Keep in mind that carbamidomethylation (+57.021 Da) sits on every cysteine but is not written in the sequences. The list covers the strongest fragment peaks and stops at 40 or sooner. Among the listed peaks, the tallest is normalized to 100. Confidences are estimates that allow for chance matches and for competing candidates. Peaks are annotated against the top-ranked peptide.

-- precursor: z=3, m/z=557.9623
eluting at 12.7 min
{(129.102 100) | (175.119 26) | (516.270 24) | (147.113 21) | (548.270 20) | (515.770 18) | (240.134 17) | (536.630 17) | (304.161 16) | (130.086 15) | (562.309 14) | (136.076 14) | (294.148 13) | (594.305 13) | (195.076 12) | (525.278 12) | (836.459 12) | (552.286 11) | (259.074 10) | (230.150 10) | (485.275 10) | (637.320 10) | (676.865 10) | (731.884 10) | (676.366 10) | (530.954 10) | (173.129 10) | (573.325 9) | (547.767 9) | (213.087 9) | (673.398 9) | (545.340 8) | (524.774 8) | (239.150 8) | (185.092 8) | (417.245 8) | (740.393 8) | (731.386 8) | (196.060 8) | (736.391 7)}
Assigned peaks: 147.11: y(1), 294.15: y(2), 637.32: y(5), 736.39: y(6), 594.31: y(10) 2+, 485.28: b(4), 129.10: y(1)-H2O, 130.09: y(1)-NH3, 230.15: y(2)-CH4SO, 573.33: y(5)-CH4SO, 562.31: y(10)-CH4SO 2+, 239.15: b(2)-H2O, 240.13: b(2)-NH3, 536.63: prec-CH4SO 3+, 552.29: prec-NH3 3+
Peptide matches:
1. KQLDHGEKVTELM(ox)K [probable, 90%]
Molecular formula: C71H122N20O24S; Calculated monoisotopic mass: 1670.8662 Da; Backbone bonds with an ion: 5 of 13; Taxon: Aliivibrio salmonicida; Measured neutral mass: 1670.865 Da
Probable co-eluting peptide: EM(ox)YQKLER, charge 2, m/z 556.77; its peaks: 175.12: y(1), 304.16: y(2), 417.25: y(3), 545.34: y(4), 673.40: y(5), 836.46: y(6)

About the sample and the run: Derived from Aliivibrio salmonicida LFI1238. Proteins were digested with trypsin. MS/MS on Q Exactive, fragmentation by HCD.